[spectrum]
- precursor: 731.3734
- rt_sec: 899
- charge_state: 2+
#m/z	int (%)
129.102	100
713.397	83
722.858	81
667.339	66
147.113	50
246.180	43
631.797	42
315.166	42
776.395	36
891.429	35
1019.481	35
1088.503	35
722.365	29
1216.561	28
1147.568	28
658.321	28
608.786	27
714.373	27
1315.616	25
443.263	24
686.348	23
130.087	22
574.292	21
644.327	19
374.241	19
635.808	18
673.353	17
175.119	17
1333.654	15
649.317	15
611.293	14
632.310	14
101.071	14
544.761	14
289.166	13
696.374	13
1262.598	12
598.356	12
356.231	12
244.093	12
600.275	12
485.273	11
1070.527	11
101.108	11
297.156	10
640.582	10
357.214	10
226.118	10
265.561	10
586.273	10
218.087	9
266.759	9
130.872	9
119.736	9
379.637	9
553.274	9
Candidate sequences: {"KADKQDC(+57.02)IEQVK": 0.99}
Modified residues: carbamidomethylation on C7
Precursor error: +2.0 ppm
Intensity explained: 70%
Cleavages seen: 9 of 11
Order not fixed by the main ion series: C7-E9
Marked peaks: 101.071 Q immonium, 101.108 a1, 129.102 y1-H2O, 130.087 y1-NH3, 147.113 y1, 244.093 int. QD, 246.180 y2, 297.156 b3-H2O, 315.166 b3, 356.231 y3-H2O, 357.214 y3-NH3, 374.241 y3, 443.263 b4, 485.273 y4-H2O, 544.761 b9^2, 574.292 y9^2, 598.356 y5-H2O, 600.275 b10-NH3^2, 608.786 b10^2, 631.797 y10^2, 649.317 b11-H2O^2, 658.321 b11^2, 686.348 b6, 722.365 p-H2O^2, 722.858 p-NH3^2, 776.395 y6, 891.429 y7, 1019.481 y8, 1088.503 b9, 1147.568 y9, 1216.561 b10, 1262.598 y10, 1315.616 b11, 1333.654 y11

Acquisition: The specimen is from Marchantia polymorpha. Sample details: run type: fraction series; material: thallus with rhizoids; pooled conditions: Tak-1, Tak-2, Mpfer-1, Mpmri-1; extract: strong cation exchange fractionation; fraction: SCX fraction 7. Digestion enzyme: trypsin. Spectra from Q Exactive Plus, fragmentation method HCD.